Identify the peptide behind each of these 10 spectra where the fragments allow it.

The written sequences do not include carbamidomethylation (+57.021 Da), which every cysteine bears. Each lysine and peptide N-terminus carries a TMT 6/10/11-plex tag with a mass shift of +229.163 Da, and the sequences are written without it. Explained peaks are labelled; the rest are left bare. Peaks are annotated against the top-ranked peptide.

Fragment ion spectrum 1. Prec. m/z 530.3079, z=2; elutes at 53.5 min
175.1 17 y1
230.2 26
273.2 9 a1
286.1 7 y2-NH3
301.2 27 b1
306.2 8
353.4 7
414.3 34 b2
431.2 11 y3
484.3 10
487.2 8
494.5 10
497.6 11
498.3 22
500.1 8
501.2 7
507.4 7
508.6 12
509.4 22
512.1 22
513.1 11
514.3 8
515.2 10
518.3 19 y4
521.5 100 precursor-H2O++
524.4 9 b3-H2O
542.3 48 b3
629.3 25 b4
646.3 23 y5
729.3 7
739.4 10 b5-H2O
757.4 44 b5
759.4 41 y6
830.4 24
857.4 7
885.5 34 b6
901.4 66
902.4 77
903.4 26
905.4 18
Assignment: ALQSQQR
Reliability: confident
From protein: 3-ketoacyl-CoA thiolase, mitochondrial (Acaa2, P13437); Peptide ends: one end was not made by the enzyme

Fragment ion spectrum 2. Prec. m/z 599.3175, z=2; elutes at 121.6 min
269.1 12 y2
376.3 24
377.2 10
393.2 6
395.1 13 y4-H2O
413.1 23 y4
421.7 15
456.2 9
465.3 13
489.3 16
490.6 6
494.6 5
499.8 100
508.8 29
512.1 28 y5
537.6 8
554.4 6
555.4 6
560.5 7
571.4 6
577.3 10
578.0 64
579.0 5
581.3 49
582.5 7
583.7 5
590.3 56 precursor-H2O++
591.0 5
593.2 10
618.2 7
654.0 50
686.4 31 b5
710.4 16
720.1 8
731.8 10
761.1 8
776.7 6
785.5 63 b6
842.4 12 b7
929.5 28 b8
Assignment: GQSALVGSSY
Reliability: probable
From protein: Solute carrier family 37 member 4 (Slc37a4, A0A0G2JTY3); Peptide ends: one end was not made by the enzyme

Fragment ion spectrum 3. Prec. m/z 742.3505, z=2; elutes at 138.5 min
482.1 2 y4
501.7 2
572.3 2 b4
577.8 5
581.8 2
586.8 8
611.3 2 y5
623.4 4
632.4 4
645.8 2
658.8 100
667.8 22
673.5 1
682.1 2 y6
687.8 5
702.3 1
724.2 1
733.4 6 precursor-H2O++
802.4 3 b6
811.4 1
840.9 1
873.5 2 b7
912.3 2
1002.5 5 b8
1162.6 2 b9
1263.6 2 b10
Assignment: GVSVTEAECTAM
Reliability: probable
From protein: RCG20363, isoform CRA_a (Mtarc1, A6JGP5); Peptide ends: one end was not made by the enzyme

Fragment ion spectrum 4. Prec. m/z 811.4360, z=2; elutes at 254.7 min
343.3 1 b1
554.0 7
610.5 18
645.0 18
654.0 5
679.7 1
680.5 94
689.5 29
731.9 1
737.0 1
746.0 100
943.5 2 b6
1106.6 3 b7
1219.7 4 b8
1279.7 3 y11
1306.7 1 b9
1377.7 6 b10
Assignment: LPCVEDYLSAIL
Reliability: probable
From protein: Albumin (Alb, P02770); Peptide ends: one end was not made by the enzyme

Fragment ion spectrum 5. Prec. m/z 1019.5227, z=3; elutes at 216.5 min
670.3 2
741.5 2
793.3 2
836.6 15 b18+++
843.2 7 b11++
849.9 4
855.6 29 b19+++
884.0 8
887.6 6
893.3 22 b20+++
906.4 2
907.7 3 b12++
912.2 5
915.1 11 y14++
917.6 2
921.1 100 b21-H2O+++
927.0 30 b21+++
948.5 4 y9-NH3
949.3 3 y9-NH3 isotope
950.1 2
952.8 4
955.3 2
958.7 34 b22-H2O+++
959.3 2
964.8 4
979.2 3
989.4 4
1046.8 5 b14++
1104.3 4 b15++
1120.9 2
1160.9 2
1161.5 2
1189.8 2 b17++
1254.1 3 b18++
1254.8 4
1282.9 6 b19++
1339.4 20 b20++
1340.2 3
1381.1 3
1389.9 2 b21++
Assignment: FAHTNVESLVKEYDDNGEGITIF
Reliability: confident
From protein: Protein disulfide-isomerase A3 (Pdia3, P11598); Peptide ends: one end was not made by the enzyme

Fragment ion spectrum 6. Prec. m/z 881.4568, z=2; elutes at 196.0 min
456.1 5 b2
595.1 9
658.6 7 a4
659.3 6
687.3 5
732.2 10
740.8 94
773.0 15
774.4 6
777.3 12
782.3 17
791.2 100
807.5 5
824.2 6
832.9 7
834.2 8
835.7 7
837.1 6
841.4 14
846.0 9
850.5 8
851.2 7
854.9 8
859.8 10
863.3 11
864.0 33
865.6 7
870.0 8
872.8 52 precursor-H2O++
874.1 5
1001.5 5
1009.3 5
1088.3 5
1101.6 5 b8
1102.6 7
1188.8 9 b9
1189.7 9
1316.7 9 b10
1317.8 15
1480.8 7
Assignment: IITESLNTSQYTY
Reliability: likely

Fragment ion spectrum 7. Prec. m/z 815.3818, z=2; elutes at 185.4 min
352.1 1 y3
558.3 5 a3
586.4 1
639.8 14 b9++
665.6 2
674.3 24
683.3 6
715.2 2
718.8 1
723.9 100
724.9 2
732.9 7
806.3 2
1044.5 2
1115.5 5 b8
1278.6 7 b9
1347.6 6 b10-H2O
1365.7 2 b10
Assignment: QDLNDNDAYSVF
Reliability: probable
Peptide ends: one end was not made by the enzyme

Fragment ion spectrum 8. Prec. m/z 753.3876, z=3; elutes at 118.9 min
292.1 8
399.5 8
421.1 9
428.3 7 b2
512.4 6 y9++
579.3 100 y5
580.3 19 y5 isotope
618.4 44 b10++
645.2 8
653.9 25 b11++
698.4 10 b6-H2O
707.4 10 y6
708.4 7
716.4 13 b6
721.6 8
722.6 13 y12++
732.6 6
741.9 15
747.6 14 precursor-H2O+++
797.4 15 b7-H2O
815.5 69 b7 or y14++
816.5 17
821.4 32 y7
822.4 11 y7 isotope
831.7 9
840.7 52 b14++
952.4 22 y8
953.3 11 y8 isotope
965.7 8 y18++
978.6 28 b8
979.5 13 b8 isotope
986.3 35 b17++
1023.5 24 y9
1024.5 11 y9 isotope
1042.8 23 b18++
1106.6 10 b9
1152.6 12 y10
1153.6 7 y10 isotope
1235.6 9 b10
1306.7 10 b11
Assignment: VVGGSSVYQEAMNQPGHLR
Reliability: confident
From protein: Dihydrofolate reductase (Dhfr, Q920D2); Peptide ends: one end was not made by the enzyme

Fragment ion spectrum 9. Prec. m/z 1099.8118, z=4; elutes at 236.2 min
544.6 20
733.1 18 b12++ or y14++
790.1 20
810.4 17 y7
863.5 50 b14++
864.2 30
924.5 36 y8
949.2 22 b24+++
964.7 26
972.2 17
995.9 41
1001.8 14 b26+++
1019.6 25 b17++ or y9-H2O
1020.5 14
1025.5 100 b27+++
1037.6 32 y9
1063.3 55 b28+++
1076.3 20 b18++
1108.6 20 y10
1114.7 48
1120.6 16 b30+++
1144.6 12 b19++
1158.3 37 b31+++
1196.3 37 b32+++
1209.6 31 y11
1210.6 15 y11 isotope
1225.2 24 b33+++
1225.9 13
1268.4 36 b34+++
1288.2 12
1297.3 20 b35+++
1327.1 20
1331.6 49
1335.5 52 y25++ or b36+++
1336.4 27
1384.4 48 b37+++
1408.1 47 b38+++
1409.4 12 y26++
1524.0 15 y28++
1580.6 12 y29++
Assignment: AALPSHVVTMLDNFPTNLHPMSQLSAAITALNSESNFAR at M+1
Reliability: likely

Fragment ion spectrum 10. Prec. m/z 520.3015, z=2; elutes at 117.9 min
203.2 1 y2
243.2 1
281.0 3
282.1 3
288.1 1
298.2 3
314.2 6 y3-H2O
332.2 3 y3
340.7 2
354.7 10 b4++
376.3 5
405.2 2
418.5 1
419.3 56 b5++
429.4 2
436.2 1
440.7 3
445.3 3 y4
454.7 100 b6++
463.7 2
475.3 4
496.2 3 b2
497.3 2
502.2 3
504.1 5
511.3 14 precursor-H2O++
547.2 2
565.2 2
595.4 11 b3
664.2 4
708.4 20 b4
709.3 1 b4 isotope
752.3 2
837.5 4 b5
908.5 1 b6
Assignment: EHVIEAL
Reliability: confident
Peptide ends: one end was not made by the enzyme

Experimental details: Sampled organism(s): Rattus norvegicus. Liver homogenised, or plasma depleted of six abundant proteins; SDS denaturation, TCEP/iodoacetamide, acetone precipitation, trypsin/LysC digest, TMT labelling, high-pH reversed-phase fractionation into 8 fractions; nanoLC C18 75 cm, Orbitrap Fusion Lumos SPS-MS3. Sample details: strain: Han Wistar (RjHan:WI); time: 12 weeks on diet; diet: CDAA and CSAA animals mixed in one TMT plex. Enzymatic digestion was performed using trypsin. The spectra come from Orbitrap Fusion Lumos, and fragmentation was by CID. Expect fragment mass errors of up to 0.5 m/z.